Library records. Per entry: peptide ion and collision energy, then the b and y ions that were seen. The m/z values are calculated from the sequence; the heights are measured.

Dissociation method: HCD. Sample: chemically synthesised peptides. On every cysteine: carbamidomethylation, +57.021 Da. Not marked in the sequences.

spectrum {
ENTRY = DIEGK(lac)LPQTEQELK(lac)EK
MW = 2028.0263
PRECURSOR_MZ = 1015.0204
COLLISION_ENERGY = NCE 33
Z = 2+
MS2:
(147.113,3) y1
(229.118,12) b2
(276.155,4) y2
(358.161,11) b3
(415.182,4) b4
(476.271,9) y3
(589.356,11) y4
(615.298,19) b5
(651.333,11) y10^2+
(718.398,6) y5
(846.457,6) y6
(975.499,5) y7
(1076.547,9) y8
(1301.658,100) y10
(1414.742,16) y11
}

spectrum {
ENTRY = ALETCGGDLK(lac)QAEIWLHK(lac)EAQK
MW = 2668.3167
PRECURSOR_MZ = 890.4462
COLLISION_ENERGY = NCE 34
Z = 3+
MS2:
(147.113,38) y1
(185.128,100) b2
(275.171,23) y2
(314.171,21) b3
(338.187,7) y5^2+
(346.208,17) y3
(415.219,11) b4
(475.251,22) y4
(556.298,8) y8^2+
(675.367,38) y5
(712.880,10) y11^2+
(776.910,11) y12^2+
(812.426,66) y6
(876.968,23) y13^2+
(925.510,35) y7
(933.510,10) y14^2+
(1048.045,20) y17^2+
(1111.589,51) y8
(1224.674,32) y9
(1353.716,25) y10
(1424.753,38) y11
(1552.812,21) y12
}

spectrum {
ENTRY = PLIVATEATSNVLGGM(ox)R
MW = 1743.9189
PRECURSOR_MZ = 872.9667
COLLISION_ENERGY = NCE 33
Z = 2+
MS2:
(175.119,23) y1
(211.144,100) b2
(324.228,58) b3
(423.297,18) b4
(436.197,9) y4
(494.334,8) b5
(549.281,12) y5
(648.350,7) y6
(849.425,11) y8
(950.472,15) y9
(1021.510,17) y10
(1150.552,13) y11
(1251.600,19) y12
(1322.637,25) y13
(1421.705,18) y14
(1534.789,8) y15
}

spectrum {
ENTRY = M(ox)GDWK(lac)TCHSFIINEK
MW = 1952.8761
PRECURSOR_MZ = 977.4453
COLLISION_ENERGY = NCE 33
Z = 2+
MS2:
(147.113,42) y1
(205.064,45) b2
(276.155,42) y2
(320.091,76) b3
(390.198,100) y3
(503.282,70) y4
(506.170,19) b4
(616.366,18) y5
(706.286,14) b5
(763.435,18) y6
(807.334,5) b6
(850.467,32) y7
(987.526,21) y8
}

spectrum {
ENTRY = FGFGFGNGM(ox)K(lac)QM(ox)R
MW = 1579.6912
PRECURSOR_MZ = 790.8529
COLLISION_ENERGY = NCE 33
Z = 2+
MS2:
(175.119,54) y1
(205.097,100) b2
(322.154,43) y2
(352.166,24) b3
(409.187,42) b4
(427.697,7) y6^2+
(450.213,36) y3
(556.255,7) b5
(586.763,6) y9^2+
(615.274,6) y10^2+
(650.329,35) y4
(797.364,18) y5
(854.386,38) y6
(968.429,21) y7
(1025.450,75) y8
(1172.519,18) y9
(1229.540,18) y10
}